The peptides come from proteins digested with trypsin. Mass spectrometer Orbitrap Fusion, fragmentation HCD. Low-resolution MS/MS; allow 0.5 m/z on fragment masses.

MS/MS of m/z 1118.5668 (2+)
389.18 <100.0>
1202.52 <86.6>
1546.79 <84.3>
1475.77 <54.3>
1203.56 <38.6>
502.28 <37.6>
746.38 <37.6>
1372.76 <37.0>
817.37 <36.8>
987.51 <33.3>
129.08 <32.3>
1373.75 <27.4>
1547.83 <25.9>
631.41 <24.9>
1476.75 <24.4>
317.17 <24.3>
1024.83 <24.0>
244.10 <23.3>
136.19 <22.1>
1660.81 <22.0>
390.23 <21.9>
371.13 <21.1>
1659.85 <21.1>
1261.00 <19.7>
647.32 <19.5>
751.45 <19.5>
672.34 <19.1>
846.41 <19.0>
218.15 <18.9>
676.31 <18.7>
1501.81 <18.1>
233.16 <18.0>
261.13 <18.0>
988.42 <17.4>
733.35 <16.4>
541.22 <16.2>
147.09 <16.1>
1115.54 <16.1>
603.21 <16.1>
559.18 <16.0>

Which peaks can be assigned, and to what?
- y1, 147.09
- y2, 218.15
- y3, 317.17
- y6, 631.41
- y7, 746.38
- y8, 817.37
- y10, 987.51
- y11, 1115.54
- y12, 1202.52
- y14, 1372.76
- y15, 1475.77
- y16, 1546.79
- y17, 1659.85
- y20^2+, 1024.83
- y1-H2O, 129.08
- b5-H2O, 559.18
- b6-H2O, 672.34
- b8-H2O, 846.41
- a7, 733.35
- immonium Y, 136.19
- y10 iso1, 988.42
- y12 iso1, 1203.56
- y14 iso1, 1373.75
- y15 iso1, 1476.75
- y16 iso1, 1547.83
- y17 iso1, 1660.81

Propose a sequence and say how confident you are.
{"STPYQIACGISQGLADNTVVAK": "almost certain"}

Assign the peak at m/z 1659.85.
m/z 1659.85, ion y17, the last 17 residues (IACGISQGLADNTVVAK), charge 1+.